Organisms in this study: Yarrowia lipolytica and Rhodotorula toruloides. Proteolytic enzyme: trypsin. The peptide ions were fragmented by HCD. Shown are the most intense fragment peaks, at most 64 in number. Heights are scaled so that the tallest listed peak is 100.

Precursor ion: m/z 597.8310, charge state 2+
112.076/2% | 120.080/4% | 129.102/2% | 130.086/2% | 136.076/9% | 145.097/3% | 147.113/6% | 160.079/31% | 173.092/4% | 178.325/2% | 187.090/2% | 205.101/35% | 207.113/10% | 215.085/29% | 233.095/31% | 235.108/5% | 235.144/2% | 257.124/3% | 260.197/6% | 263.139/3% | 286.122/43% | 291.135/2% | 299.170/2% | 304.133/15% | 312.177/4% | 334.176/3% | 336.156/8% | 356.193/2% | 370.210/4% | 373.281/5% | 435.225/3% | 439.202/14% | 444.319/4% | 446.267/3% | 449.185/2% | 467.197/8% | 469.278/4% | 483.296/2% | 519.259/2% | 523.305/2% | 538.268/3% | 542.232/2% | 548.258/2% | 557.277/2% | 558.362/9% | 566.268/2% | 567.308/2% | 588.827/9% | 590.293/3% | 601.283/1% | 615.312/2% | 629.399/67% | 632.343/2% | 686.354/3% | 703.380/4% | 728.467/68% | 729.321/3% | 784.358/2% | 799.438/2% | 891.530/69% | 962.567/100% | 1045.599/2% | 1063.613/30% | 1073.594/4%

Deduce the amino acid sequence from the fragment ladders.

The precursor ion at m/z 597.8310 carries charge 2+, so its neutral mass is 1193.647 Da.

y series, read from the C-terminus, beginning at water plus a proton (19.018):
y1 147.113: +128.095 = K
y2 260.197: +113.084 = L/I
y3 373.281: +113.084 = L/I
y4 444.319: +71.038 = A
y5 558.362: +114.043 = N
y6 629.399: +71.037 = A
y7 728.467: +99.068 = V
y8 891.530: +163.063 = Y
y9 962.567: +71.037 = A
y10 1063.613: +101.046 = T
Delta mass, final y ion to intact peptide (MH+): 131.04 = M

With a proton (1.007) as the starting point, the b ladder from the N-terminus reads:
b2 233.095: +232.088 = a gap that may be M + T (this step gives no order)
b3 304.133: +71.038 = A
b4 467.197: +163.064 = Y
b5 566.268: +99.071 = V

The peptide that matches is MTAYVANALIK, with a calculated mass of 1193.648 Da. These steps cannot tell L from I.

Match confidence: 99%
Peak labels: 147.113 (y1+); 260.197 (y2+); 373.281 (y3+); 444.319 (y4+); 558.362 (y5+); 629.399 (y6+); 728.467 (y7+); 891.530 (y8+); 446.267 (y8++); 962.567 (y9+); 1063.613 (y10+); 233.095 (b2+); 304.133 (b3+); 467.197 (b4+); 566.268 (b5+); 129.102 (y1-H2O+); 130.086 (y1-NH3+); 1045.599 (y10-H2O+); 523.305 (y10-H2O++); 215.085 (b2-H2O+); 286.122 (b3-H2O+); 449.185 (b4-H2O+); 548.258 (b5-H2O+); 205.101 (a2+); 439.202 (a4+); 538.268 (a5+); 588.827 (parent-H2O++); 145.097 (internal-TA-CO); 173.092 (internal-TA); 207.113 (internal-AY-CO); 235.108 (internal-AY); 235.144 (internal-YV-CO); 257.124 (internal-ANA); 263.139 (internal-YV); 299.170 (internal-NAL); 334.176 (internal-AYV); 336.156 (internal-TAY); 356.193 (internal-VANA); 370.210 (internal-ANAL); 435.225 (internal-TAYV); 136.076 (immonium Y)